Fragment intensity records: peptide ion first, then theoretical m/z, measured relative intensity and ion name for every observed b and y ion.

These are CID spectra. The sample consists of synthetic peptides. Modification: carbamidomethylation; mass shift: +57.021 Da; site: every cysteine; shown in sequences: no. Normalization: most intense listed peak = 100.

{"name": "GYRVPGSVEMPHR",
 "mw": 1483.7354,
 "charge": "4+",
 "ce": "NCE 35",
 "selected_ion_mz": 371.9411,
 "masses": [337.17, 422.22, 287.16, 476.26, 476.58, 505.25, 456.72, 428.21, 315.67, 377.19, 409.23, 238.63, 359.19, 384.69, 335.16, 473.24, 270.64, 175.12, 285.81, 312.18, 189.10, 540.27, 221.09, 630.34, 669.31, 205.12, 437.55, 408.72, 573.31, 538.76, 554.78, 717.37, 587.29, 768.38, 632.83, 945.48, 180.76, 816.44, 855.41],
 "heights": [100, 63, 46, 44, 44, 40, 34, 30, 26, 25, 23, 21, 15, 13, 10, 8, 8, 7, 6, 6, 6, 5, 5, 5, 5, 4, 3, 1, 1, 1, 1, 1, 1, 1, 1, 1, 1, 1, 1],
 "annotation": ["y9(3+)", "y11(3+)", "b5(2+)", "b4", "y12(3+)", "y9(2+)", "y8(2+)", "y7(2+)", "b6(2+)", "b3", "y3", "b4(2+)", "b7(2+)", "y6(2+)", "y5(2+)", "b9(2+)", "y4(2+)", "y1", "y7(3+)", "y2", "b3(2+)", "y4", "b2", "b6", "y5", "y3(2+)", "b12(3+)", "b8(2+)", "b5", "b10(2+)", "y10(2+)", "b7", "b11(2+)", "y6", "y11(2+)", "b9", "y4(3+)", "b8", "y7"]}

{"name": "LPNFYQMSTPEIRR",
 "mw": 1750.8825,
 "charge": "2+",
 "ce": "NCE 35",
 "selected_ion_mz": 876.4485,
 "masses": [858.48, 763.38, 771.38, 771.45, 819.91, 714.36, 444.30, 1577.78, 1117.58, 670.40, 789.39, 635.32, 1082.50, 1308.59, 472.26, 894.42, 989.52, 640.82, 1280.64, 573.35, 325.19, 495.26, 559.29, 1427.71, 331.22, 1179.55, 981.45, 1541.75, 1421.68],
 "heights": [100, 99, 40, 40, 25, 24, 22, 20, 15, 13, 12, 8, 7, 7, 6, 5, 5, 4, 4, 3, 3, 2, 2, 2, 2, 2, 2, 1, 1],
 "annotation": ["y7", "b6", "y12(2+)", "y6", "y13(2+)", "y11(2+)", "y3", "b13", "y9", "y5", "b13(2+)", "b5", "b9", "b11", "b4", "b7", "y8", "y10(2+)", "y10", "y4", "b3", "y8(2+)", "y9(2+)", "y11", "y2", "b10", "b8", "y12", "b12"]}

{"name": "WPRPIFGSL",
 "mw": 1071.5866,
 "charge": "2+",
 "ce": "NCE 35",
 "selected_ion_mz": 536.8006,
 "masses": [471.25, 650.38, 423.22, 797.45, 633.36, 941.50, 886.51, 854.47, 440.24, 789.46, 219.13, 427.74, 276.16, 443.76, 399.23, 284.14, 325.69, 537.29, 395.23, 269.15],
 "heights": [100, 35, 29, 28, 28, 28, 26, 24, 16, 15, 13, 10, 7, 5, 3, 3, 1, 1, 1, 1],
 "annotation": ["b8(2+)", "b5", "y4", "b6", "y6", "b8", "y8", "b7", "b3", "y7", "y2", "b7(2+)", "y3", "y8(2+)", "b6(2+)", "b2", "b5(2+)", "b4", "y7(2+)", "b4(2+)"]}

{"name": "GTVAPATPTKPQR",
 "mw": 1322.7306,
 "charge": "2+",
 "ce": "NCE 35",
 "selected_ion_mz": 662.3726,
 "masses": [995.56, 498.29, 726.43, 533.80, 400.23, 827.47, 583.34, 898.51, 329.18, 258.14, 598.32, 1066.60, 414.24, 629.37, 924.51, 528.33, 497.27, 363.72, 633.86, 1149.63, 449.76, 796.42, 426.23, 1165.67, 511.29, 303.18, 1021.57, 695.37],
 "heights": [100, 90, 50, 40, 17, 14, 11, 8, 8, 7, 7, 6, 5, 4, 3, 3, 3, 2, 2, 2, 1, 1, 1, 1, 1, 1, 1, 1],
 "annotation": ["y9", "y9(2+)", "y6", "y10(2+)", "y3", "y7", "y11(2+)", "y8", "b4", "b3", "b7", "y10", "y7(2+)", "y5", "b10", "y4", "b6", "y6(2+)", "y12(2+)", "b12", "y8(2+)", "b9", "b5", "y11", "b11(2+)", "y2", "b11", "b8"]}

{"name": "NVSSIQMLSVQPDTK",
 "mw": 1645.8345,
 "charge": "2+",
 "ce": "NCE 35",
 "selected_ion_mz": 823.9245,
 "masses": [460.24, 774.40, 1187.61, 588.30, 1059.55, 873.45, 760.37, 1146.58, 687.37, 1018.52, 887.48, 1433.73, 248.16, 960.48, 1259.67, 629.33, 717.37, 1500.74, 573.79, 1346.70, 444.25, 501.27, 388.18, 1399.69, 301.15, 363.19, 630.34, 1284.66],
 "heights": [100, 67, 61, 49, 34, 29, 25, 22, 21, 18, 17, 14, 9, 7, 6, 6, 6, 5, 3, 3, 2, 2, 1, 1, 1, 1, 1, 1],
 "annotation": ["y4", "y7", "b11", "y5", "b10", "b8", "b7", "y10", "y6", "y9", "y8", "y13", "y2", "b9", "y11", "b6", "y13(2+)", "b14", "y10(2+)", "y12", "y8(2+)", "b5", "b4", "b13", "b3", "y3", "y11(2+)", "b12"]}

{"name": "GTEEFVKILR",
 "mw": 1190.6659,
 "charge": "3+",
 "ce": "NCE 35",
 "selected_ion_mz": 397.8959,
 "masses": [401.29, 159.08, 452.74, 452.78, 265.19, 288.12, 288.20, 509.28, 529.38, 314.73, 175.12, 201.15, 564.23, 663.30, 628.45, 567.83, 417.16, 775.52, 791.39, 904.48, 904.56, 144.61, 396.20, 1033.60],
 "heights": [100, 93, 91, 91, 47, 45, 45, 44, 42, 15, 14, 12, 8, 7, 4, 3, 2, 1, 1, 1, 1, 1, 1, 1],
 "annotation": ["y3", "b2", "b8(2+)", "y7(2+)", "y4(2+)", "b3", "y2", "b9(2+)", "y4", "y5(2+)", "y1", "y3(2+)", "b5", "b6", "y5", "y9(2+)", "b4", "y6", "b7", "b8", "y7", "y2(2+)", "b7(2+)", "y8"]}

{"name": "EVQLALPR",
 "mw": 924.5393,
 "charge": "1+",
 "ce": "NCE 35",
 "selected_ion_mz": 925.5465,
 "masses": [796.50, 541.30, 654.38, 470.26, 569.38, 456.29, 357.18, 697.44, 272.17, 751.43, 385.26],
 "heights": [100, 29, 18, 10, 10, 9, 9, 6, 4, 4, 4],
 "annotation": ["y7", "b5", "b6", "b4", "y5", "y4", "b3", "y6", "y2", "b7", "y3"]}

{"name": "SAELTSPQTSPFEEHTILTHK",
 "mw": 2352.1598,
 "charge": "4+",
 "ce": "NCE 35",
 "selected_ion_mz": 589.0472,
 "masses": [676.35, 770.39, 719.87, 732.37, 651.66, 401.20, 288.12, 451.24, 480.25, 554.29, 814.39, 712.44, 425.25, 489.77, 556.62, 976.99, 915.44, 498.30, 926.47, 686.34, 1002.47, 385.22, 611.39, 284.17, 849.49, 984.98, 871.90, 978.54, 736.36, 249.66, 1107.58, 928.44, 1351.70, 588.97, 589.28, 1254.65, 1033.53, 1375.64, 306.20, 1035.50],
 "heights": [100, 82, 52, 39, 22, 16, 12, 12, 9, 4, 4, 3, 2, 2, 2, 2, 2, 1, 1, 1, 1, 1, 1, 1, 1, 1, 1, 1, 1, 1, 1, 1, 1, 1, 1, 1, 1, 1, 1, 1],
 "annotation": ["y11(2+)", "y13(2+)", "y12(2+)", "y19(3+)", "y17(3+)", "b4", "b3", "y11(3+)", "y12(3+)", "y9(2+)", "b8", "y6", "y7(2+)", "y8(2+)", "y14(3+)", "y17(2+)", "b9", "y4", "y16(2+)", "b7", "b10", "y3", "y5", "y2", "y7", "b18(2+)", "b16(2+)", "y8", "b20(3+)", "y4(2+)", "y9", "b17(2+)", "y11", "y15(3+)", "b6", "y10", "y18(2+)", "b13", "y5(2+)", "b19(2+)"]}

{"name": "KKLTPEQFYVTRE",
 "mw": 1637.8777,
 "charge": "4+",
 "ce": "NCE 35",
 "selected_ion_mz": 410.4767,
 "masses": [504.27, 504.28, 568.31, 568.38, 370.28, 379.21, 405.21, 252.64, 667.34, 129.10, 334.17, 413.25, 445.92, 617.85, 148.06, 324.86, 304.16, 203.11, 668.37, 471.33, 471.74, 349.22, 746.42, 284.69, 236.17, 536.26, 257.20, 635.31, 697.42, 233.15, 814.41, 412.23, 190.13, 825.48, 972.55, 124.10, 755.90, 157.78],
 "heights": [100, 100, 87, 87, 86, 27, 24, 11, 7, 5, 5, 5, 4, 4, 4, 4, 3, 3, 2, 2, 2, 1, 1, 1, 1, 1, 1, 1, 1, 1, 1, 1, 1, 1, 1, 1, 1, 1],
 "annotation": ["y12(3+)", "y4", "b9(2+)", "b5", "b3", "b9(3+)", "y3", "y4(2+)", "y5", "b2(2+)", "y5(2+)", "b7(2+)", "b11(3+)", "b10(2+)", "y1", "b8(3+)", "y2", "y3(2+)", "b11(2+)", "b4", "y7(2+)", "b6(2+)", "b12(2+)", "b5(2+)", "b4(2+)", "y8(2+)", "b2", "y10(2+)", "b6", "b6(3+)", "y6", "b10(3+)", "b5(3+)", "b7", "b8", "b3(3+)", "y12(2+)", "b4(3+)"]}